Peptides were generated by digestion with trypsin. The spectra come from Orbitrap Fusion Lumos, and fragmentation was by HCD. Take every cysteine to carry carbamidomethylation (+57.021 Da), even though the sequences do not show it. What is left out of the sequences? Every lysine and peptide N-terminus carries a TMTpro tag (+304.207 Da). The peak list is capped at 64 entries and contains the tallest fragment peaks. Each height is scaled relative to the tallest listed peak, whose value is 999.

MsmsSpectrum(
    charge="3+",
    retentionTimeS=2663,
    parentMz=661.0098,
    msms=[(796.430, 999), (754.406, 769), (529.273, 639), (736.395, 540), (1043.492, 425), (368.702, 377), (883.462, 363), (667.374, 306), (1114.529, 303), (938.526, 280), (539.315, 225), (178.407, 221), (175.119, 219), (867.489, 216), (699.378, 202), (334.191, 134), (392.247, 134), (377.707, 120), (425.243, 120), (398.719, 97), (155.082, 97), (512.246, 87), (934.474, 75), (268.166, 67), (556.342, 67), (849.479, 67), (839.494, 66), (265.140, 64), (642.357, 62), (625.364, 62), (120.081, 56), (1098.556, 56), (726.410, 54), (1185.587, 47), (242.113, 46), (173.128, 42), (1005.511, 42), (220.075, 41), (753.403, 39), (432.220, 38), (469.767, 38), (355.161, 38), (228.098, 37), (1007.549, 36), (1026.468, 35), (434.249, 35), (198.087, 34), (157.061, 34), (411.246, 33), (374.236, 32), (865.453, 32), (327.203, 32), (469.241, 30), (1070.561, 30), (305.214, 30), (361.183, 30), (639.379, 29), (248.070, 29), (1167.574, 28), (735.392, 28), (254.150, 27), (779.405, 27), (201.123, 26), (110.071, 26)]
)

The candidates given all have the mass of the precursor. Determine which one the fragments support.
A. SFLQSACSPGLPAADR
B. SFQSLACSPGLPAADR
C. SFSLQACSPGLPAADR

B (SFQSLACSPGLPAADR). Series b and y, matched ions: 18 for A, 20 for B and 18 for C.

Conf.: firm, 99%
Ion assignments: 796.430 = y8, 754.406 = b4, 529.273 = y5, 736.395 = b4-18, 1043.492 = y10, 883.462 = y9, 667.374 = b3, 1114.529 = y11, 938.526 = b6, 539.315 = b2, 175.119 = y1, 867.489 = b5, 699.378 = y7, 392.247 = b1, 398.719 = y8^2+, 155.082 = PG internal, 512.246 = y5-17, 268.166 = PGL internal, 849.479 = b5-18, 839.494 = a5, 265.140 = y5^2+, 642.357 = y6, 120.081 = immonium F, 1098.556 = b7, 726.410 = a4, 1185.587 = b8, 242.113 = SPG internal, 173.128 = SL-28 internal, 220.075 = CS-28 internal, 432.220 = y4, 355.161 = PAAD internal, 1026.468 = y10-17, 865.453 = y9-18, 1070.561 = a7, 305.214 = whole tag, 361.183 = y3, 639.379 = a3, 248.070 = CS internal, 1167.574 = b8-18, 779.405 = y8-17, 201.123 = SL internal